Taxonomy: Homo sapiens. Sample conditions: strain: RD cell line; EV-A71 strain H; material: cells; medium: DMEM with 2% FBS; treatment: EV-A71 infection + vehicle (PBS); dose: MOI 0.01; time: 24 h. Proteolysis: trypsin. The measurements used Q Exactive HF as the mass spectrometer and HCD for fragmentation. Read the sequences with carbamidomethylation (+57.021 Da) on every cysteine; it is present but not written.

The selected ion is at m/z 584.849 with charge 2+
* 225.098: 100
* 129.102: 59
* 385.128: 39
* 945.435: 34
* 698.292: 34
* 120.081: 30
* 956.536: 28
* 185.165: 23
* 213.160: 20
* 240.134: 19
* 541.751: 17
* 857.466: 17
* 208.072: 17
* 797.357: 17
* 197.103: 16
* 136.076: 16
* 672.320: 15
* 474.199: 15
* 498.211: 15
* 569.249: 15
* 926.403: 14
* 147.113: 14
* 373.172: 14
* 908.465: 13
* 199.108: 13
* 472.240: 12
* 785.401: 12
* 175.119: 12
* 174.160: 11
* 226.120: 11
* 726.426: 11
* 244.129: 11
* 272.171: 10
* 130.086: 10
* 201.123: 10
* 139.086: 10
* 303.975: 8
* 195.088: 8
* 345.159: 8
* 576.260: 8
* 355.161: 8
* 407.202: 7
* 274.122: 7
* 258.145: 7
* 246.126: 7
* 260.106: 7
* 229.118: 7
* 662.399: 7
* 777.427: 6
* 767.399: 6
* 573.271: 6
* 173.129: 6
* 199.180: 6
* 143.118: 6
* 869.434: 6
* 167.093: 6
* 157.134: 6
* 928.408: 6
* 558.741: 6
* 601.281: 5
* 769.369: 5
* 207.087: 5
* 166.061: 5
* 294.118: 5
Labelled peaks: 175.119 = y1 +R, 272.171 = y2 +P, 726.426 = y6, 857.466 = y7 +M, 956.536 = y8 +V, 213.160 = b2 +IV, 185.165 = a2
Proposed sequence: IVVMNNLLPR - probable, 90%
Modifications: none; Elemental formula: C52H93N15O13S; Calculated monoisotopic mass: 1167.6798 Da; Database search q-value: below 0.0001; Precursor neutral mass: 1167.683 Da; Residues the ladder does not order: I1-V2, N5-L8